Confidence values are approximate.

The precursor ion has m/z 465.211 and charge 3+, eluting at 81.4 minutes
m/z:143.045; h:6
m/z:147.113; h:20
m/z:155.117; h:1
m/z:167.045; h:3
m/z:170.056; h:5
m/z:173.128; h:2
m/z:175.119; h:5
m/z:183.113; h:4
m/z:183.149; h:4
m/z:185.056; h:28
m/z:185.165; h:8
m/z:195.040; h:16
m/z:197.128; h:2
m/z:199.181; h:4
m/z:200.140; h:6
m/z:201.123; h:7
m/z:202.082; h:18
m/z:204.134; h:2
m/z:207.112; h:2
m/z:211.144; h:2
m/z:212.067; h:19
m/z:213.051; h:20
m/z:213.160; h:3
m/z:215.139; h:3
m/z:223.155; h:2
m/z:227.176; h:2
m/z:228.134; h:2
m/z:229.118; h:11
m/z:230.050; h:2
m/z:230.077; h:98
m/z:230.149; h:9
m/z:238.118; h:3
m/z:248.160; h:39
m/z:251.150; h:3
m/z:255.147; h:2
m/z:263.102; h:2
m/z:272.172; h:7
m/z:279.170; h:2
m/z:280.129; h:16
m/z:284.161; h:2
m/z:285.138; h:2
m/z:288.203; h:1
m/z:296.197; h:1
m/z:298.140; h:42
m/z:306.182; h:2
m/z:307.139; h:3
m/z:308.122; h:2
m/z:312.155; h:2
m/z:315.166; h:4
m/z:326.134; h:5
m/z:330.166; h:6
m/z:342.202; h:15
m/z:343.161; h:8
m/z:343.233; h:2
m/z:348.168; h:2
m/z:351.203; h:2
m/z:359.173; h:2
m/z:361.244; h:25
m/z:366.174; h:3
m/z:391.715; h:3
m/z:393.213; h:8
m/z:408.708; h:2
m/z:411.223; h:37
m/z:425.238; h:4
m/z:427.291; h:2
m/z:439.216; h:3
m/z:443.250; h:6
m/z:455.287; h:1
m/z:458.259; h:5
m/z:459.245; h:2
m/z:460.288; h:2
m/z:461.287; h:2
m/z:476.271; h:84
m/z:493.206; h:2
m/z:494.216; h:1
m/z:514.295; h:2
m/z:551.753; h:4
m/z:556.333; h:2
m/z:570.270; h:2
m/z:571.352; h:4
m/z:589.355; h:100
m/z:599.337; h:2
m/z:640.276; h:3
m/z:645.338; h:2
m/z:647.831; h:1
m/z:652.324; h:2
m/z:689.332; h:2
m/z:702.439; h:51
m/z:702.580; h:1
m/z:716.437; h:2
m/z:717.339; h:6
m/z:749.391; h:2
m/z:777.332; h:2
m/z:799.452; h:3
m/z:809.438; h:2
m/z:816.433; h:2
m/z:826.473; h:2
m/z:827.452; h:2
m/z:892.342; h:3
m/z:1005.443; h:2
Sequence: GSFPLDHFGEC(cam)K [90%]
Mods: carbamidomethylation on C11; Chemical formula: C62H88N16O19S; Explained intensity: 4%; Bonds covered: 7 of 11; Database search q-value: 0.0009; Protein: Cytochrome c oxidase assembly protein COX19 (RGD1305631_predicted, A6K1W4); Organism: Rattus norvegicus; Order not fixed by the main ion series: G1-F3, L5-D6, G9-E10
Ion assignments:
m/z 147.113: y1
m/z 307.139: y2
m/z 493.206: y4
m/z 494.216: y8-H2O(2+)
m/z 551.753: y9(2+)
m/z 640.276: y5
m/z 777.332: y6
m/z 1005.443: y8

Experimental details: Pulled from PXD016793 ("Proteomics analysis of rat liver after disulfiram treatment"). The sample derives from Rattus norvegicus. Sample conditions: strain: Sprague-Dawley; material: liver; treatment: disulfiram; dose: 100 mg/kg body weight; medium: standard diet; time: 12 weeks. The digesting enzyme was trypsin. Instrument and fragmentation method: Q Exactive, HCD.